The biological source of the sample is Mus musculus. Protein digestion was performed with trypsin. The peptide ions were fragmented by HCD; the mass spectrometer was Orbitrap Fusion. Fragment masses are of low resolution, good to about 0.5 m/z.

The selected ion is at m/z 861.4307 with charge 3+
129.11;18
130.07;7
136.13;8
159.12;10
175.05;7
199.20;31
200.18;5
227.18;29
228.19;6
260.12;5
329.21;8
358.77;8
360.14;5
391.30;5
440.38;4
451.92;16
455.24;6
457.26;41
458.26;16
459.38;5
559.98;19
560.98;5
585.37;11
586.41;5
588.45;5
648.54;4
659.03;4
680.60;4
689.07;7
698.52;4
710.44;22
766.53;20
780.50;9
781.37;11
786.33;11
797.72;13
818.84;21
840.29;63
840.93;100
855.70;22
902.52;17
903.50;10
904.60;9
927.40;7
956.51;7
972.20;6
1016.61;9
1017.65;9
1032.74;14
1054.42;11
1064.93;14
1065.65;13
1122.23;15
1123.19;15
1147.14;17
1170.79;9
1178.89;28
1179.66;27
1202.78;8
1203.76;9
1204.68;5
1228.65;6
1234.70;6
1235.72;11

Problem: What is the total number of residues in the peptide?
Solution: Peptide length = 21 residues.

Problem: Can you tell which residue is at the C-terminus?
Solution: Lysine, i.e. K.

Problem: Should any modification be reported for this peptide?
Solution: Yes, modified as follows: oxidation on M10.

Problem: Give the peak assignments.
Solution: {"b13²⁺": 840.93, "y4": 457.26, "a2": 199.20, "b2": 227.18, "y19²⁺": 1178.89, "prec-H2O³⁺": 855.70, "y10²⁺": 559.98, "y1-H2O": 129.11, "y8": 902.52, "y8²⁺": 451.92, "y4 iso1": 458.26, "y18²⁺": 1122.23, "y17²⁺": 1064.93, "y19³⁺": 786.33, "y5": 585.37, "b17-H2O²⁺": 1054.42, "Imm-W": 159.12, "y8 iso1": 903.50, "b8": 1016.61, "y6²⁺": 358.77, "b9": 1202.78, "Imm-Y": 136.13, "b4": 455.24, "y3": 360.14, "y5 iso1": 586.41, "y6-H2O": 698.52, "y4-NH3": 440.38}

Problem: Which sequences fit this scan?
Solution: ILIDIREYWM(ox)DSEGEMKPGRK
How sure: 99%